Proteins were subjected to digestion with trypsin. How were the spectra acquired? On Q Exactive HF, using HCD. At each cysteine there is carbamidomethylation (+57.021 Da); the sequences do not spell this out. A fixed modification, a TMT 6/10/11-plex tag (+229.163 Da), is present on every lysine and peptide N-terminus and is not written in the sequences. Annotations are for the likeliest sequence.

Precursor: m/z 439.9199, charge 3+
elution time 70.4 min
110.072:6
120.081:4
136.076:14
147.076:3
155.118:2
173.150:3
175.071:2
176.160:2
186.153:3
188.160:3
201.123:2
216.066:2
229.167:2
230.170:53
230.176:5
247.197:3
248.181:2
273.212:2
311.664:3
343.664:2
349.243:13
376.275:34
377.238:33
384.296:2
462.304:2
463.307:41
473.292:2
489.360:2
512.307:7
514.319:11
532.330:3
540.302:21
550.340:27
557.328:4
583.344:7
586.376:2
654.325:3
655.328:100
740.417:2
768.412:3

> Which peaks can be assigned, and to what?
120.081 is immonium F, 136.076 is immonium Y, 147.076 is int(SS-CO), 175.071 is int(SS), 201.123 is int(LS), 230.170 is tag ion, 349.243 is a1, 376.275 is y1, 377.238 is b1, 463.307 is y2, 512.307 is a2, 532.330 is y3-H2O, 540.302 is b2, 550.340 is y3, 655.328 is b3, 740.417 is a4, 768.412 is b4

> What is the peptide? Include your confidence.
FYDLSSK (99%)

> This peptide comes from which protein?
26S proteasome non-ATPase regulatory subunit 13 (PSMD13, Q9UNM6), residues 155 to 161.

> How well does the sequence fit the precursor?
The calculated m/z comes out at 439.9200, for an error of -0.2 ppm.